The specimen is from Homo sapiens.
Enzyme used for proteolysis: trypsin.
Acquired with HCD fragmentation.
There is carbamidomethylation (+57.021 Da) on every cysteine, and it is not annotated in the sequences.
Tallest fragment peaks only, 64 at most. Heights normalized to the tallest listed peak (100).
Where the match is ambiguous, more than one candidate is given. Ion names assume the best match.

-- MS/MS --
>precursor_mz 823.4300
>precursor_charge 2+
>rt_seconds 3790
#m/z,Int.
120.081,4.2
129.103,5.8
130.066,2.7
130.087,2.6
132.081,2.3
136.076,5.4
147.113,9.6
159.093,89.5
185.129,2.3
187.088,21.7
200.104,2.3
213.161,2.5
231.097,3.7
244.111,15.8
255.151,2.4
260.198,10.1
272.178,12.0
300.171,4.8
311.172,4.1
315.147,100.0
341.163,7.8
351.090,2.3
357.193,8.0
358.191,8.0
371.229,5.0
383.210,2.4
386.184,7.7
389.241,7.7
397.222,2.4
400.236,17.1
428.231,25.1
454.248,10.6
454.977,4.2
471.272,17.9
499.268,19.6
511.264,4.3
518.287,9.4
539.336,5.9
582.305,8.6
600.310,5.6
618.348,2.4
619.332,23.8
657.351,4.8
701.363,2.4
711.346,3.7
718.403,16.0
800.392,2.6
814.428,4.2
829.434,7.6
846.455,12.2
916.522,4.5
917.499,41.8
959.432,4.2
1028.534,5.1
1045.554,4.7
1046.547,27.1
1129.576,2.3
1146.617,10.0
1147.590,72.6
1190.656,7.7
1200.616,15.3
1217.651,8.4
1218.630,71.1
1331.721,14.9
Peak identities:
129.103 y1-H2O
130.087 y1-NH3
147.113 y1
159.093 imm. W
185.129 int LA
200.104 int AQ
231.097 int TE
244.111 int GW
260.198 y2
272.178 int WL-CO
300.171 int WL
315.147 b3
357.193 int GWL
371.229 y3-H2O
389.241 y3
400.236 a4
428.231 b4
471.272 a5
499.268 b5
518.287 y4
582.305 b6-H2O
600.310 b6
619.332 y5
657.351 y12-H2O++
711.346 b7-H2O
718.403 y6
800.392 b8
814.428 parent-H2O++
829.434 y7-NH3
846.455 y7
917.499 y8
1028.534 y9-H2O
1046.547 y9
1129.576 y10-H2O
1147.590 y10
1200.616 y11-H2O
1218.630 y11
1331.721 y12
Proposed peptide: AGWLATEAQVTQ(+0.98)ELK
Match probability: 99%
Chemical formula: C73H116N18O25
Calculated mass: 1644.8359 Da
Explained intensity: 83%
Cleavages seen: 12 of 14
Precursor neutral mass: 1644.845 Da